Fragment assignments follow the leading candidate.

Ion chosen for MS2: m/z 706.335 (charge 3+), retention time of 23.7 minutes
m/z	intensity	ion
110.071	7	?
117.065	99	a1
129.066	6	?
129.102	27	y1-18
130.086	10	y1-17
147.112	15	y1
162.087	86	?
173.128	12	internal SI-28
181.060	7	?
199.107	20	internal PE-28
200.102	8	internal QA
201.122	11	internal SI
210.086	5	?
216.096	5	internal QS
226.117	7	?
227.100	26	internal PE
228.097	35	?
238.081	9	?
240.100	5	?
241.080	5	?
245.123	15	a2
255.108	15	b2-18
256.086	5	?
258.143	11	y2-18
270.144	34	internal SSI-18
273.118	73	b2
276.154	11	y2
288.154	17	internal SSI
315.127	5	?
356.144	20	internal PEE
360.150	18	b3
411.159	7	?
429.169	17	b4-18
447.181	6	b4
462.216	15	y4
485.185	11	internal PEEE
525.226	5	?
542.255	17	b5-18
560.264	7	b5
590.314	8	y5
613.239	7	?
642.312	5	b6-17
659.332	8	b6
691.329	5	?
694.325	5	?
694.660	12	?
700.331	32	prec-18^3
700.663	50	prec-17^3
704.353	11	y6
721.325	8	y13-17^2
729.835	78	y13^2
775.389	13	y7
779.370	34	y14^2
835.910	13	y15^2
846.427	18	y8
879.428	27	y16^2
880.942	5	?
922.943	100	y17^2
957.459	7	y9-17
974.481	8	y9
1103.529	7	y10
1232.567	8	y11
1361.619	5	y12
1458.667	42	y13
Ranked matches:
- (+57.02)-SQSSIVPEEEQAANKGEEK (0.65)
Observed mass: 2115.983 Da

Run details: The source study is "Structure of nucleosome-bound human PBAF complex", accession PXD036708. The sample is from Homo sapiens. Recorded for this sample: strain: Expi293F; material: purified recombinant PBAF complex bound to acetylated nucleosome; treatment: DSS cross-linking with ADP-BeF3. Digestion of the proteins employed trypsin. Data were collected with HCD fragmentation on Q Exactive.